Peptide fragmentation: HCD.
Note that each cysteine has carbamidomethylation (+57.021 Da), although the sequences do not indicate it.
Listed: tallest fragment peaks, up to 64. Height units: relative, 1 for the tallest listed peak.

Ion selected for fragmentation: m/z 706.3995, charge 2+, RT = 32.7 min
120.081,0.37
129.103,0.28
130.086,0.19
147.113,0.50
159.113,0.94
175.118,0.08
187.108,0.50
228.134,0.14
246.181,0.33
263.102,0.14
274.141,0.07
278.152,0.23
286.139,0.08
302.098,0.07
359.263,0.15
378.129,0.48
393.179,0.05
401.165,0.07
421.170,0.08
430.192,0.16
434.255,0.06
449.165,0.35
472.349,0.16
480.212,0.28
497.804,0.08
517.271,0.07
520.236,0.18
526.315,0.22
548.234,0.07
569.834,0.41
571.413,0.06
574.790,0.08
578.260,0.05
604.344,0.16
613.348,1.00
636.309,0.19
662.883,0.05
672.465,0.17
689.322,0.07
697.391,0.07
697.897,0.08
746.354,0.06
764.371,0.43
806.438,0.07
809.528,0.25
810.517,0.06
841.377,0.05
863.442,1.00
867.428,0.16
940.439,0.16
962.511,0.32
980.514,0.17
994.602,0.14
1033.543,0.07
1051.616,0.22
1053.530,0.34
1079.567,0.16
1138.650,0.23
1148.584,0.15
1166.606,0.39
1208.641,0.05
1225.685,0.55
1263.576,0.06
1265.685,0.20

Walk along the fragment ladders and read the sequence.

Precursor m/z 706.3995 at 2+ works out to 1410.784 Da neutral mass.

Reading from the C-terminal end, the y series starts at water plus a proton (19.018):
y1 147.113: +128.095 = K
y2 246.181: +99.068 = V
y3 359.263: +113.082 = L/I
y4 472.349: +113.086 = L/I
y5 571.413: +99.064 = V
y6 672.465: +101.052 = T
y7 809.528: +137.063 = H
y9 994.602: +185.074 = possibly A + N, or G + Q
y10 1051.616: +57.014 = G
y11 1138.650: +87.034 = S
y12 1225.685: +87.035 = S
End of the y ladder to MH+: 186.11 = possibly S + V

Take a proton (1.007) as the start and read the b series from the N-terminus:
b2 187.108: +186.101 = possibly S + V
b3 274.141: +87.033 = S
b? 841.377: +567.236 = a stretch of undetermined residues
b? 940.439: +99.062 = V
b? 1053.530: +113.091 = L/I
b? 1166.606: +113.076 = L/I
b? 1265.685: +99.079 = V
Taking water and the last b ion from MH+ leaves 128.10 = K

Combined: [186.101 Da]SSG[185.074 Da]HTVLLVK. These steps give only the mass of each gap. Read L as L or I.

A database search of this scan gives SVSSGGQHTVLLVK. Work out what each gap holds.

Gap 186.101 -> SV (186.100)
Gap 185.074 -> GQ (185.080)
Peptide mass: 1410.783 Da (calculated).

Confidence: firm
Peak labels: y1 at 147.113 | y2 at 246.181 | y3 at 359.263 | y4 at 472.349 | y5 at 571.413 | y6 at 672.465 | y7 at 809.528 | y9 at 994.602 | y9^2 at 497.804 | y10 at 1051.616 | y10^2 at 526.315 | y11 at 1138.650 | y11^2 at 569.834 | y12 at 1225.685 | y12^2 at 613.348 | y13^2 at 662.883 | b2 at 187.108 | b3 at 274.141 | b9 at 841.377 | b10 at 940.439 | b11 at 1053.530 | b12 at 1166.606 | b13 at 1265.685 | y1-18 at 129.103 | y1-17 at 130.086 | y12-18^2 at 604.344 | a2 at 159.113 | precursor-18^2 at 697.391 | precursor-18^2 M+1 at 697.897